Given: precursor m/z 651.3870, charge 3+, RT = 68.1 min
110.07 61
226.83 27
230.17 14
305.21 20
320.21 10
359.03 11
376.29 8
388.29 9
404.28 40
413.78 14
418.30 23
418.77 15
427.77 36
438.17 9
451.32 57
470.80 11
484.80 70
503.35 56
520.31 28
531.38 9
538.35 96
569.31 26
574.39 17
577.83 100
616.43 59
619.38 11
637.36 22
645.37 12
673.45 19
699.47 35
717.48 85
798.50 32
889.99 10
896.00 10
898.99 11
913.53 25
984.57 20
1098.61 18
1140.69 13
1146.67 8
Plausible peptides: {"(+304.21)-VVITHNADFLSK(+304.21)": 0.99}
Modified residues: a TMTpro tag on the N-terminus and a TMTpro tag on K12 | Formula: C77[13C]14H148N18[15N]4O24 | Precursor error: +0.2 ppm | Intensity explained: 78% | From protein: NadR/Ttd14 AAA domain-containing protein (Bd2390, Q6MKJ8) | Position in protein: 165-176 | Protein's organism: Bdellovibrio bacteriovorus | Measured neutral mass: 1951.139 Da | Stretches of unproven order: F9-L10
Explained peaks: {"b8 2+": 577.83, "y2": 538.35, "b4": 717.48, "b6 2+": 484.80, "Imm-H": 110.07, "b3": 616.43, "y1": 451.32, "b2": 503.35, "b1": 404.28, "b5 2+": 427.77, "b4-H2O": 699.47, "y4": 798.50, "b7 2+": 520.31, "b8-NH3 2+": 569.31, "y5": 913.53, "whole tag": 305.21, "y6": 984.57, "y7": 1098.61, "b5-H2O 2+": 418.77, "internal-HNAD": 438.17, "a1": 376.29}

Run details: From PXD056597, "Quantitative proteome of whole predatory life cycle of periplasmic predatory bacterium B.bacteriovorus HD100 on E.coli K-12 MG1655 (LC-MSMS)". The sample originates from Bdellovibrio bacteriovorus HD100. Experimental condition: strain: HD100 and K-12 MG1655; material: cell pellet; genotype: wild type; medium: Ca/HEPES buffer. Digestion protease: trypsin. Which instrument? Orbitrap Fusion Lumos.